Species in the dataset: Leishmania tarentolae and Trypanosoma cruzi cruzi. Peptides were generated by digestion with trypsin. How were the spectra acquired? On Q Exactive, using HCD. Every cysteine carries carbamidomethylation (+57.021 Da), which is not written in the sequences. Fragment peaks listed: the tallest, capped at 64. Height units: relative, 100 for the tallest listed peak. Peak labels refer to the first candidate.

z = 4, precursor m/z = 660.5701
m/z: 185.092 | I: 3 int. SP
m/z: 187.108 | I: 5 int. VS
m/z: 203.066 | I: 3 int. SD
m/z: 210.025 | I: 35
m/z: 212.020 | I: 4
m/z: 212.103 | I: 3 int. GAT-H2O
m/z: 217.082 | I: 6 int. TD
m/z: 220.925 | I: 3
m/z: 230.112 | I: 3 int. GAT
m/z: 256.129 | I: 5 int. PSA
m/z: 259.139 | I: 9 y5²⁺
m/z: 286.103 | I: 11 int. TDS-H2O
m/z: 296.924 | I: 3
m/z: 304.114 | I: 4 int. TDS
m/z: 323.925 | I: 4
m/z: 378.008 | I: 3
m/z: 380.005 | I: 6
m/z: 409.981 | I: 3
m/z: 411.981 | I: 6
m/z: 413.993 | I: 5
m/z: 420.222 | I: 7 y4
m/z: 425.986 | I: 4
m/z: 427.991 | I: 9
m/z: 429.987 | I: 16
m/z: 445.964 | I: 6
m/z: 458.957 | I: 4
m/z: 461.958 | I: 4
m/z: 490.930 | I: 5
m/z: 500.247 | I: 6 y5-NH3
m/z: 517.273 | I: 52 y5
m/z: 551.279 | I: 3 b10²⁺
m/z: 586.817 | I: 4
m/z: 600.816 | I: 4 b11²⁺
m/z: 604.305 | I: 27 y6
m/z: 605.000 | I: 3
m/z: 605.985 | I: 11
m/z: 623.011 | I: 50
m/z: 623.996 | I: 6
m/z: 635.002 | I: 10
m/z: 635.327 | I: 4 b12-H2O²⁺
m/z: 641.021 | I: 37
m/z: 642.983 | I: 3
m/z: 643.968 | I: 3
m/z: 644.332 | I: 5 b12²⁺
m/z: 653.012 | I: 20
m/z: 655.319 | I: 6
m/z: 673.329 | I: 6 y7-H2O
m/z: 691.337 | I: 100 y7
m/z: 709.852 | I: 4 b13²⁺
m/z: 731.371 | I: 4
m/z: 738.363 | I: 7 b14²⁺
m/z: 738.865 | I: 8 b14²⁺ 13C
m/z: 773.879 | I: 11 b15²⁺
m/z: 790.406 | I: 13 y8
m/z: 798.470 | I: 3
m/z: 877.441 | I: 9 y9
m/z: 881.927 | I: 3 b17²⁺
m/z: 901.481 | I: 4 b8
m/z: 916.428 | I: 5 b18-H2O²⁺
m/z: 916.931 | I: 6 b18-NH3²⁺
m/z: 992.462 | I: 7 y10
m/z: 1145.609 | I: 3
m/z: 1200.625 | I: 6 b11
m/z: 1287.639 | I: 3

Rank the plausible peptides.
KDVLSRSDEAVSMGATDSVSSPSASR (99%)

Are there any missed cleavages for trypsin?
Number missed: 2, directly after K1 and R6.

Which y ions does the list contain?
y4, y5, y6, y7, y8, y9 and y10.